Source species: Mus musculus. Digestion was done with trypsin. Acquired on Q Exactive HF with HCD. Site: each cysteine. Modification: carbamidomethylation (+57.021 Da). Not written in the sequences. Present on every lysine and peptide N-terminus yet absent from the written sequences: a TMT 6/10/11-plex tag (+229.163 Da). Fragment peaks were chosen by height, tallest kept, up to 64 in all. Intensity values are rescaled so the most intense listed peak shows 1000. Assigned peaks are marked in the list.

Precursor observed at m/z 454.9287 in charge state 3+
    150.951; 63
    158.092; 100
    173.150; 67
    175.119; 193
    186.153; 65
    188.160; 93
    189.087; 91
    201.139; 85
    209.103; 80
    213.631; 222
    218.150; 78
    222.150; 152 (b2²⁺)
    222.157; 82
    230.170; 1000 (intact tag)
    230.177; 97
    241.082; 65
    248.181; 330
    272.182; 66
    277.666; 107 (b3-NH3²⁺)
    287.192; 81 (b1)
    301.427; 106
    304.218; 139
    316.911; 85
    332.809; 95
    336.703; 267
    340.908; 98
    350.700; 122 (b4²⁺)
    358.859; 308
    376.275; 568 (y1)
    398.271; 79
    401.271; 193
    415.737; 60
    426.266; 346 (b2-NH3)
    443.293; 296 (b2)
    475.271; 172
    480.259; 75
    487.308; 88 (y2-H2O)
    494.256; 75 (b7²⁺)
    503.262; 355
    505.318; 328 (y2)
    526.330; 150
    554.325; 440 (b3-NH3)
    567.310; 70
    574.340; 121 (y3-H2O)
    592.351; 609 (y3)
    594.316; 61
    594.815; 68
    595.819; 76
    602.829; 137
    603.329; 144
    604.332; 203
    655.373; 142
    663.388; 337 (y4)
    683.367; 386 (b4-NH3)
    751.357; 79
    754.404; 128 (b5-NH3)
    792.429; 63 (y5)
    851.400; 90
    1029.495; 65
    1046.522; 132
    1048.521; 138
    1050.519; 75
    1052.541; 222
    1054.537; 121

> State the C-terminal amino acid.
Lysine, i.e. K.

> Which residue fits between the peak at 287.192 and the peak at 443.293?
gap=156.101; residue=arginine (R); residue mass=156.101

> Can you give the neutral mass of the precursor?
Using (m/z − 1.00728) × 3, the mass is 1361.764 Da.

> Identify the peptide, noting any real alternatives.
1. GRQEASEK: almost certain